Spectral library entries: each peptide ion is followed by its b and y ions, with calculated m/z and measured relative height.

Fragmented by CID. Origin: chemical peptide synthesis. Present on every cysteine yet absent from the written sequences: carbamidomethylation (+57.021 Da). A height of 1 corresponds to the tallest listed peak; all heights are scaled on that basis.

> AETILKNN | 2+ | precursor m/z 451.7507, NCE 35
m/z: 133.061, y: 0.02, label: y(1)
m/z: 201.087, y: 0.47, label: b(2)
m/z: 247.104, y: 0.24, label: y(2)
m/z: 302.135, y: 0.33, label: b(3)
m/z: 351.711, y: 0.24, label: y(6)^2
m/z: 375.199, y: 0.44, label: y(3)
m/z: 385.724, y: 0.36, label: b(7)^2
m/z: 415.219, y: 0.29, label: b(4)
m/z: 416.232, y: 0.20, label: y(7)^2
m/z: 488.283, y: 0.87, label: y(4)
m/z: 528.303, y: 0.31, label: b(5)
m/z: 601.367, y: 0.33, label: y(5)
m/z: 656.398, y: 0.22, label: b(6)
m/z: 702.414, y: 1.00, label: y(6)
m/z: 770.441, y: 0.24, label: b(7)

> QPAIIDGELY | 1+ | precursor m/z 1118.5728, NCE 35
m/z: 410.240, y: 0.02, label: b(4)
m/z: 523.324, y: 0.06, label: b(5)
m/z: 596.256, y: 0.06, label: y(5)
m/z: 638.351, y: 0.09, label: b(6)
m/z: 695.372, y: 0.02, label: b(7)
m/z: 709.340, y: 0.10, label: y(6)
m/z: 822.424, y: 0.04, label: y(7)
m/z: 824.415, y: 0.51, label: b(8)
m/z: 893.461, y: 0.04, label: y(8)
m/z: 937.499, y: 1.00, label: b(9)
m/z: 990.514, y: 0.03, label: y(9)

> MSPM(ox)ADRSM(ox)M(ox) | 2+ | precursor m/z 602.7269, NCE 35
m/z: 400.121, y: 0.01, label: y(3)
m/z: 493.691, y: 1.00, label: y(8)^2
m/z: 520.204, y: 0.01, label: b(9)^2
m/z: 537.207, y: 0.04, label: y(9)^2
m/z: 556.222, y: 0.02, label: y(4)
m/z: 671.249, y: 0.02, label: y(5)
m/z: 742.286, y: 0.03, label: y(6)
m/z: 805.333, y: 0.02, label: b(7)
m/z: 986.374, y: 0.02, label: y(8)
m/z: 1039.401, y: 0.02, label: b(9)

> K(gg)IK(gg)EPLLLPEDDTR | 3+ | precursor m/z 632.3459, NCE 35
m/z: 276.167, y: 0.10, label: y(2)
m/z: 356.229, y: 0.04, label: b(2)
m/z: 366.662, y: 0.19, label: y(6)^2
m/z: 412.735, y: 0.01, label: b(5)^2
m/z: 423.204, y: 0.10, label: y(7)^2
m/z: 469.277, y: 0.10, label: b(6)^2
m/z: 506.221, y: 0.01, label: y(4)
m/z: 525.819, y: 0.22, label: b(7)^2
m/z: 582.361, y: 1.00, label: b(8)^2
m/z: 584.814, y: 0.03, label: y(10)^2
m/z: 598.367, y: 0.01, label: b(3)
m/z: 695.409, y: 0.04, label: b(10)^2
m/z: 727.410, y: 0.03, label: b(4)
m/z: 732.316, y: 0.63, label: y(6)
m/z: 770.404, y: 0.02, label: y(12)^2
m/z: 810.436, y: 0.14, label: b(12)^2
m/z: 824.462, y: 0.02, label: b(5)
m/z: 845.400, y: 0.14, label: y(7)
m/z: 937.547, y: 0.04, label: b(6)
m/z: 958.484, y: 0.05, label: y(8)
m/z: 1050.631, y: 0.05, label: b(7)
m/z: 1163.715, y: 0.07, label: b(8)

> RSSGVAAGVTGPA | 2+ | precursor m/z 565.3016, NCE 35
m/z: 187.108, y: 0.33, label: y(2)
m/z: 244.129, y: 0.18, label: y(3)
m/z: 331.172, y: 0.01, label: b(3)
m/z: 345.177, y: 0.42, label: y(4)
m/z: 393.217, y: 0.04, label: b(9)^2
m/z: 444.245, y: 0.08, label: y(5)
m/z: 472.251, y: 0.06, label: b(11)^2
m/z: 487.262, y: 0.18, label: b(5)
m/z: 501.267, y: 0.26, label: y(6)
m/z: 520.778, y: 0.19, label: b(12)^2
m/z: 558.299, y: 0.10, label: b(6)
m/z: 572.304, y: 0.04, label: y(7)
m/z: 629.337, y: 0.36, label: b(7)
m/z: 643.341, y: 0.14, label: y(8)
m/z: 686.358, y: 0.09, label: b(8)
m/z: 742.409, y: 0.01, label: y(9)
m/z: 785.426, y: 1.00, label: b(9)
m/z: 799.431, y: 0.01, label: y(10)
m/z: 886.474, y: 0.47, label: b(10)
m/z: 943.496, y: 0.61, label: b(11)

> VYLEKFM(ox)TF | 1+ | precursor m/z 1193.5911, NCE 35
m/z: 376.223, y: 0.04, label: b(3)
m/z: 414.169, y: 0.01, label: y(3)
m/z: 505.266, y: 0.23, label: b(4)
m/z: 561.238, y: 0.04, label: y(4)
m/z: 633.361, y: 0.22, label: b(5)
m/z: 689.333, y: 0.38, label: y(5)
m/z: 780.429, y: 1.00, label: b(6)
m/z: 818.375, y: 0.26, label: y(6)
m/z: 927.464, y: 0.68, label: b(7)
m/z: 931.459, y: 0.31, label: y(7)
m/z: 1028.512, y: 0.71, label: b(8)
m/z: 1094.523, y: 0.06, label: y(8)

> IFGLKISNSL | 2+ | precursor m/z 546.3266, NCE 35
m/z: 219.134, y: 0.06, label: y(2)
m/z: 261.160, y: 0.31, label: b(2)
m/z: 318.181, y: 0.10, label: b(3)
m/z: 333.177, y: 0.05, label: y(3)
m/z: 416.250, y: 0.01, label: y(8)^2
m/z: 420.209, y: 0.03, label: y(4)
m/z: 431.265, y: 0.13, label: b(4)
m/z: 437.263, y: 0.01, label: b(8)^2
m/z: 480.779, y: 0.21, label: b(9)^2
m/z: 489.785, y: 0.14, label: y(9)^2
m/z: 533.293, y: 0.08, label: y(5)
m/z: 559.360, y: 0.04, label: b(5)
m/z: 661.388, y: 0.20, label: y(6)
m/z: 672.444, y: 0.07, label: b(6)
m/z: 759.476, y: 0.11, label: b(7)
m/z: 774.472, y: 0.03, label: y(7)
m/z: 831.493, y: 1.00, label: y(8)
m/z: 873.519, y: 0.11, label: b(8)
m/z: 960.551, y: 0.09, label: b(9)
m/z: 978.562, y: 0.09, label: y(9)

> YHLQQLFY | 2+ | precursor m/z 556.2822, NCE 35
m/z: 182.081, y: 0.23, label: y(1)
m/z: 301.130, y: 0.02, label: b(2)
m/z: 329.150, y: 0.36, label: y(2)
m/z: 392.211, y: 0.06, label: b(6)^2
m/z: 414.214, y: 0.03, label: b(3)
m/z: 442.234, y: 0.06, label: y(3)
m/z: 465.745, y: 1.00, label: b(7)^2
m/z: 474.751, y: 0.01, label: y(7)^2
m/z: 542.272, y: 0.08, label: b(4)
m/z: 570.292, y: 0.05, label: y(4)
m/z: 670.331, y: 0.11, label: b(5)
m/z: 698.351, y: 0.02, label: y(5)
m/z: 783.415, y: 0.51, label: b(6)
m/z: 811.435, y: 0.02, label: y(6)
m/z: 930.483, y: 0.72, label: b(7)

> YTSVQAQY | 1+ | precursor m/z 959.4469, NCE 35
m/z: 310.140, y: 0.08, label: y(2)
m/z: 352.150, y: 0.01, label: b(3)
m/z: 381.177, y: 0.04, label: y(3)
m/z: 451.219, y: 0.07, label: b(4)
m/z: 509.235, y: 0.31, label: y(4)
m/z: 579.277, y: 0.32, label: b(5)
m/z: 608.304, y: 0.09, label: y(5)
m/z: 650.314, y: 0.49, label: b(6)
m/z: 695.336, y: 0.12, label: y(6)
m/z: 778.373, y: 1.00, label: b(7)
m/z: 796.384, y: 0.04, label: y(7)

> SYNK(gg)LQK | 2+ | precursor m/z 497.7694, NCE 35
m/z: 147.113, y: 0.07, label: y(1)
m/z: 251.103, y: 0.21, label: b(2)
m/z: 275.171, y: 0.12, label: y(2)
m/z: 304.145, y: 0.01, label: b(4)^2
m/z: 315.700, y: 0.03, label: y(4)^2
m/z: 360.687, y: 0.04, label: b(5)^2
m/z: 365.146, y: 0.07, label: b(3)
m/z: 372.722, y: 0.12, label: y(5)^2
m/z: 388.255, y: 0.31, label: y(3)
m/z: 424.717, y: 0.07, label: b(6)^2
m/z: 454.253, y: 0.24, label: y(6)^2
m/z: 607.283, y: 0.20, label: b(4)
m/z: 630.393, y: 0.24, label: y(4)
m/z: 720.367, y: 0.25, label: b(5)
m/z: 744.436, y: 1.00, label: y(5)
m/z: 848.426, y: 0.57, label: b(6)